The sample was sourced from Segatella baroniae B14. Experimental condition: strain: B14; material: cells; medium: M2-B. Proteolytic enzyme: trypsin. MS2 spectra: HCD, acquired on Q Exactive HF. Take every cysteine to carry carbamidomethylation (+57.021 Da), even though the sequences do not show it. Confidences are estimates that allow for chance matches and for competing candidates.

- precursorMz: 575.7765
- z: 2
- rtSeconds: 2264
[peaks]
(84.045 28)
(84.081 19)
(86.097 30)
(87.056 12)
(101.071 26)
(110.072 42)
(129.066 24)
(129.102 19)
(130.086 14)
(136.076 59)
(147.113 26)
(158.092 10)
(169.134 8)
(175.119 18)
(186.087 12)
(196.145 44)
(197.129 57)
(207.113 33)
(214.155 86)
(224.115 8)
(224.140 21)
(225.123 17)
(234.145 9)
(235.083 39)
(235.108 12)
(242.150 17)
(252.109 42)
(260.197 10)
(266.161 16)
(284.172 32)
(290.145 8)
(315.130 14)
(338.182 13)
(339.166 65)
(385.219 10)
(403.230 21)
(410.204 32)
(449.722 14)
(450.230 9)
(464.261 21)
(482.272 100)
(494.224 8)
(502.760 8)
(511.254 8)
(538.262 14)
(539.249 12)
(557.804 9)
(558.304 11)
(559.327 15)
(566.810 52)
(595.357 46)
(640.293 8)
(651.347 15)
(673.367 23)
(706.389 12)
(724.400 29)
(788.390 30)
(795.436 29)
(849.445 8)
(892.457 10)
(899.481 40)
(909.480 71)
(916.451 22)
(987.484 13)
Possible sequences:
1. YAQDNGVLDR (99%)
Mods: none; Elemental formula: C48H75N15O18; Theoretical neutral mass: 1149.5415 Da; Precursor mass error: -2.6 ppm; Explained intensity: 23%; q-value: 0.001; Cleavage: one end was not made by the enzyme; Residues the ladder does not order: N5-V7
What each peak is:
* 84.045 = immonium Q-17
* 86.097 = immonium L/I
* 87.056 = immonium N
* 101.071 = immonium Q
* 136.076 = immonium Y
* 158.092 = y1-17
* 175.119 = y1
* 207.113 = a2
* 235.108 = b2
* 290.145 = y2
* 385.219 = y3-18
* 403.230 = y3
* 449.722 = y8-18^2
* 673.367 = y6
* 788.390 = y7
* 916.451 = y8
* 987.484 = y9